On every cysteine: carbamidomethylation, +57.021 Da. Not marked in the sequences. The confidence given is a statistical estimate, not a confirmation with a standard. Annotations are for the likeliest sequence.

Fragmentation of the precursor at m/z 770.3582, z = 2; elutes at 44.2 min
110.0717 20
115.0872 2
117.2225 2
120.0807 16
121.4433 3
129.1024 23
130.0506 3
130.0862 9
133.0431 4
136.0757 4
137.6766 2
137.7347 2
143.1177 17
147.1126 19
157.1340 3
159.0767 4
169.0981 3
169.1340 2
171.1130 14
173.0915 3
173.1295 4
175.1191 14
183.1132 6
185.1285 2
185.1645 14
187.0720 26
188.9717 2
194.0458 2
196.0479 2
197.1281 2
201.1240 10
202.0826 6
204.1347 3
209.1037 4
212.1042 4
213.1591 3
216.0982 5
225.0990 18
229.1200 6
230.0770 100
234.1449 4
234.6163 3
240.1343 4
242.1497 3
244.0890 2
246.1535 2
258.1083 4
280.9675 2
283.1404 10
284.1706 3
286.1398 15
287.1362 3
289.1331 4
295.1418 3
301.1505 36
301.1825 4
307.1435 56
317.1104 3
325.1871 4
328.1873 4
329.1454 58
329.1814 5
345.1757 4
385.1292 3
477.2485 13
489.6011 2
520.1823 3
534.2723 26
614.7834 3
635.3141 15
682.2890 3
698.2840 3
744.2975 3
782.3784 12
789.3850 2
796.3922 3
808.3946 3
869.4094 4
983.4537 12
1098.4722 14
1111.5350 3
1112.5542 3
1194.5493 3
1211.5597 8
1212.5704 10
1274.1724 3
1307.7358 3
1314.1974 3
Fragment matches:
147.1126  y1+ +K
307.1435  y2+ +C
477.2485  y4+ +GI
534.2723  y5+ +G
635.3141  y6+ +T
782.3784  y7+ +F
869.4094  y8+ +S
983.4537  y9+ +N
1098.4722  y10+ +D
1211.5597  y11+ +L
230.0770  b2+ +[Carbamyl]-GE
329.1454  b3+ +V
129.1024  y1-H2O+
130.0862  y1-NH3+
289.1331  y2-H2O+
1194.5493  y11-NH3+
202.0826  a2+
301.1505  a3+
143.1177  int GI-CO
159.0767  int TG
171.1130  int GI
185.1645  int VL-CO
213.1591  int VL
216.0982  int TGG
317.1104  int DNS
328.1873  int VLD
329.1814  int TGGI
120.0807  imm. F
133.0431  imm. C(cam)
1212.5704  y11+ M+1
Best candidate: [Carbamyl]-GEVLDNSFTGGICK [99%]
PTMs: carbamylation on the N-terminus
Error: -1.1 ppm
Share of listed intensity explained: 66%
Protein match: Complement component C6 (C6, P13671)
Protein positions: 206-219
Organism: Homo sapiens
Neutral mass: 1538.702 Da
Residues whose order the peaks leave open: G1-E2, G11-I12

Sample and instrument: The origin of the sample is Homo sapiens. Recorded for this sample: material: lung tissue; clinical group: adjacent non-tumor lung; method: label-free LC-MS/MS, Q Exactive, basic reversed-phase fractionation; fraction: bRPLC fraction 11. The peptides come from proteins digested with trypsin. Fragmentation method: HCD.